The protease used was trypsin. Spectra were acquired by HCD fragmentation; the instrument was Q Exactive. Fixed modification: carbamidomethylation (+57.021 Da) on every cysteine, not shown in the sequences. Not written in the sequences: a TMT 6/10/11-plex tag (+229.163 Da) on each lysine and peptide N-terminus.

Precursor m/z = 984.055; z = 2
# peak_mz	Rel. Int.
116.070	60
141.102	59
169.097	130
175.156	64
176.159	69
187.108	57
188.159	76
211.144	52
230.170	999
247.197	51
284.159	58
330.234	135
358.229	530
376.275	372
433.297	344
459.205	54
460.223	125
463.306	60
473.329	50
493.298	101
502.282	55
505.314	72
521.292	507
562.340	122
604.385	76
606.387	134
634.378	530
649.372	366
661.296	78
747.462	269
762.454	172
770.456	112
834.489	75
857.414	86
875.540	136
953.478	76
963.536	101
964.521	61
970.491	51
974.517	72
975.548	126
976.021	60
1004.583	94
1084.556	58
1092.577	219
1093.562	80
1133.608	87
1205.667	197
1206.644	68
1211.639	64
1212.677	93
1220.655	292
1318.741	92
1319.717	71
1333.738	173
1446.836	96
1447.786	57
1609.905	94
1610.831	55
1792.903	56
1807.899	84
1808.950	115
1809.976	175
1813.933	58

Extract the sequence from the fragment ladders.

The precursor is at m/z 984.055, its charge is 2+, and its neutral mass is 1966.095 Da.

The y series is read from the C-terminus and starts from water plus a proton (19.018):
y1 376.275: +357.257 = K(+229.16)
y2 433.297: +57.022 = G
y3 562.340: +129.043 = E
y4 649.372: +87.032 = S
y5 762.454: +113.082 = L/I
y6 875.540: +113.086 = L/I
y7 1004.583: +129.043 = E
y9 1220.655: +216.072 = a gap consistent with D + T, or E + S
y10 1333.738: +113.083 = L/I
y11 1446.836: +113.098 = L/I
MH+ - last y ion: 520.27 = a gap consistent with Q + Y, after taking off the terminal +229.16

b series, N-terminal residue first, counted from a proton (1.007):
b1 358.229: +357.222 = Q with the terminal +229.16
b2 521.292: +163.063 = Y
b3 634.378: +113.086 = L/I
b4 747.462: +113.084 = L/I
b5 834.489: +87.027 = S
b6 963.536: +129.047 = E
b7 1092.577: +129.041 = E
b8 1205.667: +113.090 = L/I
b9 1318.741: +113.074 = L/I

Assigned peptide QYIISEELISEGK, theoretical mass 1966.103 Da. The masses do not tell L from I, so that choice is not read from the ladders.

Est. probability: 0.99
Peak annotations: 230.170 = tag ion, 330.234 = a1, 358.229 = b1, 376.275 = y1, 433.297 = y2, 493.298 = a2, 521.292 = b2, 562.340 = y3, 606.387 = a3, 634.378 = b3, 649.372 = y4, 747.462 = b4, 762.454 = y5, 834.489 = b5, 875.540 = y6, 963.536 = b6, 975.548 = precursor-NH3++, 1004.583 = y7, 1092.577 = b7, 1205.667 = b8, 1220.655 = y9, 1318.741 = b9, 1333.738 = y10, 1446.836 = y11